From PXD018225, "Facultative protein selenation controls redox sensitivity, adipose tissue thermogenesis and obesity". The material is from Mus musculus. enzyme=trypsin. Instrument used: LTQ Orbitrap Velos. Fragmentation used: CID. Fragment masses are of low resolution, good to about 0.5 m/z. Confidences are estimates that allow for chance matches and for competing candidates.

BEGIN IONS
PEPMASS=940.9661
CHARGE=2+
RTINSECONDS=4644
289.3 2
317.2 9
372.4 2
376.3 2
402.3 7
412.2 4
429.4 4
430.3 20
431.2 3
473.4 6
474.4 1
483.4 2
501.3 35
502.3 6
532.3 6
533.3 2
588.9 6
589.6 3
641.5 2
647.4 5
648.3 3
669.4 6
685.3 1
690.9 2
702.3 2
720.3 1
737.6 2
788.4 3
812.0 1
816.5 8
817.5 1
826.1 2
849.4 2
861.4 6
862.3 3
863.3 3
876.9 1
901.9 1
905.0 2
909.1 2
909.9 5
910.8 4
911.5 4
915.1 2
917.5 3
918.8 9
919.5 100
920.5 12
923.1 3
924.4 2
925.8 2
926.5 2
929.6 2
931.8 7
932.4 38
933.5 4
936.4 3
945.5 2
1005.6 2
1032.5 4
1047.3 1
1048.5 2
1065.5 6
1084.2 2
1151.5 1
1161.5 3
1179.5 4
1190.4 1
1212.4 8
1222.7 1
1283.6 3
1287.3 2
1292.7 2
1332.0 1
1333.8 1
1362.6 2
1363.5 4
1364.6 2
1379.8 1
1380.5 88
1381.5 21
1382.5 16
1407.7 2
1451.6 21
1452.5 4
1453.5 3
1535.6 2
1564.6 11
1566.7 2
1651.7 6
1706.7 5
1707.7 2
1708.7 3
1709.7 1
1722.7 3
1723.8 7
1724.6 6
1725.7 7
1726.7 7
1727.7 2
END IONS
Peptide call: (tmt)-SLAPAFESFC(nem)QGNR (high)
Modified residues: a TMT 6/10/11-plex tag on the N-terminus and N-ethylmaleimide on C10; Monoisotopic mass: 1879.9090 Da; Bonds covered: 12 of 13; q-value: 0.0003; Protein's organism: Mus musculus; Precursor neutral mass: 1879.918 Da; Order taken from the database: G12-N13
Peak assignments: b1+ (317.2) | a2+ (402.3) | b2-H2O+ (412.2) | b2+ (430.3) | b2+ M+1 (431.2) | a3+ (473.4) | b3+ (501.3) | b3+ M+1 (502.3) | b5+ (669.4) | y5+ (702.3) | a6+ (788.4) | b6+ (816.5) | b6+ M+1 (817.5) | y6+ (849.4) | a7+ (917.5) | y7+ (936.4) | b7+ (945.5) | b8+ (1032.5) | y8+ (1065.5) | b9+ (1179.5) | y9+ (1212.4) | y10+ (1283.6) | y11-NH3+ (1363.5) | y11-NH3+ M+1 (1364.6) | y11+ (1380.5) | y11+ M+1 (1381.5) | b10+ (1407.7) | y12+ (1451.6) | y12+ M+1 (1452.5) | b11+ (1535.6) | y13+ (1564.6) | b13+ (1706.7) | b13+ M+1 (1707.7)